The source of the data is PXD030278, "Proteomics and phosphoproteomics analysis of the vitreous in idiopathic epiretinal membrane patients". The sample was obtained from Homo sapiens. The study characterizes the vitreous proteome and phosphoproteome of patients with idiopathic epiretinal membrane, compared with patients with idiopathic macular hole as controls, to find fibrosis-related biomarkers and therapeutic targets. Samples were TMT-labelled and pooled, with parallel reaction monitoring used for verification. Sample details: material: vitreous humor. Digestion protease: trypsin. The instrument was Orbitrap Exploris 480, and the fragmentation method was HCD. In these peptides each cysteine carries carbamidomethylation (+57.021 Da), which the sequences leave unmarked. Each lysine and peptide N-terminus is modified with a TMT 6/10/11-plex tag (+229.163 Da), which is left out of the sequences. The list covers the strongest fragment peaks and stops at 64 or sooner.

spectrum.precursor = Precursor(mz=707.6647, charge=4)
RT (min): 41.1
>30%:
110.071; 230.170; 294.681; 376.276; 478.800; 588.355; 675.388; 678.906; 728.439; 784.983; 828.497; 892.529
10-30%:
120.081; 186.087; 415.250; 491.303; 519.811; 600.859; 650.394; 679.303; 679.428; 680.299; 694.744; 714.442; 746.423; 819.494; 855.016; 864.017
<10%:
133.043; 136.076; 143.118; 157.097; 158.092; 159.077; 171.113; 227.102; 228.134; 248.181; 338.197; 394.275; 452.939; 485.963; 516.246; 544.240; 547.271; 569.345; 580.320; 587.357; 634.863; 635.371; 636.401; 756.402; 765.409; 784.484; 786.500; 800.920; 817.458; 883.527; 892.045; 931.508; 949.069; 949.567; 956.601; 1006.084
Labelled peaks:
- 120.081: imm(F)
- 143.118: GI-CO internal
- 157.097: VG internal
- 158.092: NA-CO internal
- 159.077: SA internal
- 171.113: GI internal
- 186.087: NA internal
- 228.134: IN internal
- 230.170: tag ion
- 294.681: y3++
- 338.197: y4++
- 376.276: y1
- 415.250: b2
- 478.800: b5++
- 491.303: y2
- 588.355: y3
- 600.859: b7++
- 650.394: b8++
- 675.388: y4
- 678.906: b9++
- 728.439: b10++
- 746.423: y5
- 784.983: b11++
- 817.458: y6
- 819.494: b12-H2O++
- 828.497: b12++
- 855.016: b13-H2O++
- 864.017: b13++
- 883.527: b14-H2O++
- 892.529: b14++
- 931.508: y7
- 949.069: b15++
- 949.567: b15++ isotope
- 956.601: b5
- 1006.084: b16++
What it could be:
1) GQPSKPFVGVLSAGINAASPN[Deamidated]K (99%)
Mods: deamidation on N21
Precursor error: +3.0 ppm
Intensity explained: 77%
Cleavages seen: 17 of 21
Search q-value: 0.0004
Protein match: Maltose/maltodextrin-binding periplasmic protein (malE, P0AEX9)